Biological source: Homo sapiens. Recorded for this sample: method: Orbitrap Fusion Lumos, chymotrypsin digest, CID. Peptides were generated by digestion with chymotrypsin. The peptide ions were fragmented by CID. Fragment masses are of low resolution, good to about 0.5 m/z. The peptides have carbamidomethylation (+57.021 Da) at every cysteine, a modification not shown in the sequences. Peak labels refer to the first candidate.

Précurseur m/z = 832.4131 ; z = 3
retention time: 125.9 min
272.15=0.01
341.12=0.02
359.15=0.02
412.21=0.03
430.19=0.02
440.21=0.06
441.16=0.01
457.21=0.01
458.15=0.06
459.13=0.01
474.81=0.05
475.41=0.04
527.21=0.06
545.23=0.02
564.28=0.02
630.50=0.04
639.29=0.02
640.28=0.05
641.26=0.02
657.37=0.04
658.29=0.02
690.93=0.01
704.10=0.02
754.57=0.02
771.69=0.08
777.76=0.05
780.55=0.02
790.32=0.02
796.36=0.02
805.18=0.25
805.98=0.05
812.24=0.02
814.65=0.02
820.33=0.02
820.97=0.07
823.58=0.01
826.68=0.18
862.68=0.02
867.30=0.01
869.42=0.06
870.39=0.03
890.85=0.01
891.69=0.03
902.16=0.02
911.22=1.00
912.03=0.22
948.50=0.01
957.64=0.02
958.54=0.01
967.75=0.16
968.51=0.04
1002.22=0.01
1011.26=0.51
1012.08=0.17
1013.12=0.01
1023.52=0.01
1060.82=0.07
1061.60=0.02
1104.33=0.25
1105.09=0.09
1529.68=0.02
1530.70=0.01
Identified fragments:
* 359.15 = b3-NH3
* 458.15 = b4-NH3
* 459.13 = b4-NH3 13C
* 474.81 = y7²⁺
* 630.50 = y10²⁺
* 657.37 = b6-H2O
* 658.29 = b6-H2O 13C
* 771.69 = b20-H2O³⁺ or b20-NH3³⁺
* 805.18 = y13²⁺
* 826.68 = precursor-H2O³⁺
* 869.42 = b8-H2O
* 911.22 = y15²⁺
* 957.64 = b17-H2O²⁺
* 967.75 = y16²⁺
* 1011.26 = y17²⁺
* 1060.82 = y18²⁺
* 1104.33 = y19²⁺
Leading candidate: QCSVSLPDTTFPVDRVERLEF
How sure: very high, 99%
Mods: only the fixed ones; Molecular formula: C109H171N29O36S; Precursor mass error: +0.5 ppm; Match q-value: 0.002; From protein: Olfactomedin-4 (OLFM4, Q6UX06); Position in protein: 84-104; Protein's organism: Homo sapiens; Observed mass: 2494.217 Da; Peptide ends: one end was not made by the enzyme; Residues the ladder does not order: Q1-C2, P7-D8, T9-F11, P12-D14, R15-F21